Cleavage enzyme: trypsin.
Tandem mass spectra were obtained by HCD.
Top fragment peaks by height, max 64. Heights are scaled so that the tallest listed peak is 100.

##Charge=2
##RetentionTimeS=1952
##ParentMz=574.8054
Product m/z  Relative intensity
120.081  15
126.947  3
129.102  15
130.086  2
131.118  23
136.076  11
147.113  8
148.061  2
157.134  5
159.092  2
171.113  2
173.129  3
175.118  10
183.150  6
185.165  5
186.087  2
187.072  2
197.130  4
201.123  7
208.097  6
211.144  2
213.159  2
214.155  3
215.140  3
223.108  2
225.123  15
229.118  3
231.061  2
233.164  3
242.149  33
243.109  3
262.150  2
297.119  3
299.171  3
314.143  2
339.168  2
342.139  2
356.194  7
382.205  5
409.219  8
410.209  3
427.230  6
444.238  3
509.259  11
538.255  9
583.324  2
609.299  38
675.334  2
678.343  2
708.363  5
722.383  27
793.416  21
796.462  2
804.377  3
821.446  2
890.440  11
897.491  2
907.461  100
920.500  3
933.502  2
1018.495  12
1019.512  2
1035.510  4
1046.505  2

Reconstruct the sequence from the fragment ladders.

The precursor m/z of 574.8054 at charge 2+ translates to a neutral mass of 1147.596 Da.

The y ions, taken from the C-terminus, build up from water plus a proton (19.018):
y1 175.118: +156.100 = R
y2 262.150: +87.032 = S
y3 409.219: +147.069 = F
y4 538.255: +129.036 = E
y5 609.299: +71.044 = A
y6 722.383: +113.084 = L/I
y7 793.416: +71.033 = A
y8 907.461: +114.045 = N
y9 1035.510: +128.049 = Q
Gap from the last y ion to MH+: 113.09 = L/I

b series | from N-terminus | start H+ (1.007):
b2 242.149: +241.142 = a gap that may be L/I + Q (this step gives no order)
b3 356.194: +114.045 = N
b4 427.230: +71.036 = A

It matches LQNALAEFSR, which is 1147.599 Da by calculation. The ladders do not distinguish L from I.

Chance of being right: 99%
Peak assignments: 120.081 is imm F | 175.118 is y_1 | 186.087 is internal-NA | 214.155 is a_2 | 225.123 is b_2-NH3 | 242.149 is b_2 | 243.109 is internal-QN | 262.150 is y_2 | 299.171 is internal-NAL | 314.143 is internal-QNA | 339.168 is b_3-NH3 | 356.194 is b_3 | 409.219 is y_3 | 427.230 is b_4 | 509.259 is y_9-H2O(2+) | 538.255 is y_4 | 609.299 is y_5 | 722.383 is y_6 | 793.416 is y_7 | 890.440 is y_8-NH3 | 907.461 is y_8 | 1018.495 is y_9-NH3 | 1035.510 is y_9